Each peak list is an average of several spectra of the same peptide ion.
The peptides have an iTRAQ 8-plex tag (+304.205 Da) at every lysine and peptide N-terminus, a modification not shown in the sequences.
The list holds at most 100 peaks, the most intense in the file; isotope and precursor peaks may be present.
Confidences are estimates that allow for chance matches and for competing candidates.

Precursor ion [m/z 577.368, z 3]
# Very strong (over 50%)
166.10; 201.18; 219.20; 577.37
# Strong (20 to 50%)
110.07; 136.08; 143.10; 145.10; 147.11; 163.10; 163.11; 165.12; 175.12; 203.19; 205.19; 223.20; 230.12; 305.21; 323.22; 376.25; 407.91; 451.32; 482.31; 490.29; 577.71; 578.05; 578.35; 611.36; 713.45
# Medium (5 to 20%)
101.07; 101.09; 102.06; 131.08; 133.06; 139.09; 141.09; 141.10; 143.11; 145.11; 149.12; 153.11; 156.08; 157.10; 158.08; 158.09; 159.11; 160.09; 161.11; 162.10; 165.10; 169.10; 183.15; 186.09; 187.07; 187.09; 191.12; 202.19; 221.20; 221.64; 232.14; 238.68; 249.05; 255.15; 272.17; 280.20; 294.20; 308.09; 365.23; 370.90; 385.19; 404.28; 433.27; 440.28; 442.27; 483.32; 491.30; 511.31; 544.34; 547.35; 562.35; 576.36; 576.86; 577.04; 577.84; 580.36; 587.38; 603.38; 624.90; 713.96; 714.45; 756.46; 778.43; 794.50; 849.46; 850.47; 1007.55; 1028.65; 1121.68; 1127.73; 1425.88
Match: ANLVNKPLPR (prob. 0.90)
Share of listed intensity explained: 24% | Protein: Polyphosphate kinase (ppk, P0A7B1) | Residues: 309-318 | Organism: Escherichia coli | Order not shown by the fragments: N5-K6, P7-L8
Peak identities:
  158.09 y1-NH3
  175.12 y1
  255.15 y2-NH3
  272.17 y2
  305.21 intact tag
  376.25 b1
  482.31 y4
  483.32 y4 13C
  490.29 b2
  491.30 b2 13C
  577.37 precursor^3+
  577.71 precursor^3+ 13C
  578.05 precursor^3+ 13C2
  603.38 b3
  624.90 b6^2+
  1028.65 y6
  1127.73 y7

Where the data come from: The sample is from Escherichia coli. Fragmentation technique: HCD.